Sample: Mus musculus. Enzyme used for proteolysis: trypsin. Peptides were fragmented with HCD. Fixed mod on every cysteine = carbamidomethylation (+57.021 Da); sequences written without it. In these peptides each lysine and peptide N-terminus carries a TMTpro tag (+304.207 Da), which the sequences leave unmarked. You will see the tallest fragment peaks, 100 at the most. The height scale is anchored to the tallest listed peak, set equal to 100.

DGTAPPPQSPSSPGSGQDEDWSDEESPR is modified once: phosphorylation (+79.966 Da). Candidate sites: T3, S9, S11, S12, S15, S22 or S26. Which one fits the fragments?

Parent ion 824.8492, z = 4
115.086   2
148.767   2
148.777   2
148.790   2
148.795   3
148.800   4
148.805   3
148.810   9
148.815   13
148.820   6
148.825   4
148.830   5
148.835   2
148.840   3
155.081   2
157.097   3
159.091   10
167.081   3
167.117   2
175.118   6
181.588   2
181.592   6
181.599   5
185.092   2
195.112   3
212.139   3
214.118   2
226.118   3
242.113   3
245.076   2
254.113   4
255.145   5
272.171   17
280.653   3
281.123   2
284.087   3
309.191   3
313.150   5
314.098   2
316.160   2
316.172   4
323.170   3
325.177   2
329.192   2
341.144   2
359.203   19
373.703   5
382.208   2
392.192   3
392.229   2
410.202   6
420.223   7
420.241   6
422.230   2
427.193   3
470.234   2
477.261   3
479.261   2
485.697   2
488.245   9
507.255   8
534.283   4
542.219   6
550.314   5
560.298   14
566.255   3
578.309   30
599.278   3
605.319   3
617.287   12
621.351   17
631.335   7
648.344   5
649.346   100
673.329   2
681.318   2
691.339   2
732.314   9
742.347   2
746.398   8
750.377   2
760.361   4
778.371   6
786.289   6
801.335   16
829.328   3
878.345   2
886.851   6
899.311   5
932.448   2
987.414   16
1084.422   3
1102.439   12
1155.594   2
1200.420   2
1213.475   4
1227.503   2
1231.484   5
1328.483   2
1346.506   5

The modified residue is S22: DGTAPPPQSPSSPGSGQDEDWS[+79.9663]DEESPR. A modification at S22 accounts for y3 at 359.203, y4 at 488.245 and y5 at 617.287, whereas one at S26 does not. Evidence: y7 at 899.311 and y9 at 1200.420. Fits S22. Does not fit S15. Checked against y7 at 899.311 and y9 at 1200.420: S22 fits, no fit for S12.

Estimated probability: 99%
Fragment assignments: 155.081 = internal-PG, 157.097 = internal-SP-28, 159.091 = imm. W, 167.081 = internal-SP-18, 167.117 = internal-PP-28, 175.118 = y1, 185.092 = internal-SP, 195.112 = internal-PP, 226.118 = internal-PQ, 242.113 = internal-SPG, 245.076 = internal-DE, 255.145 = y2-17, 272.171 = y2, 313.150 = internal-PQS, 323.170 = internal-PPQ, 359.203 = y3, 410.202 = internal-PPQS, 420.223 = internal-PPPQ, 420.241 = b1, 427.193 = internal-PGSGQ, 470.234 = y4-18, 477.261 = b2, 488.245 = y4, 507.255 = internal-PPPQS, 542.219 = internal-PGSGQD, 550.314 = a3, 560.298 = b3-18, 578.309 = b3, 599.278 = y5-18, 617.287 = y5, 621.351 = a4, 631.335 = b4-18, 649.346 = b4, 732.314 = y6, 746.398 = b5, 801.335 = y7-98, 886.851 = y16-98^2+, 899.311 = y7, 987.414 = y8-98, 1102.439 = y9-98, 1155.594 = b9, 1200.420 = y9, 1231.484 = y10-98, 1346.506 = y11-98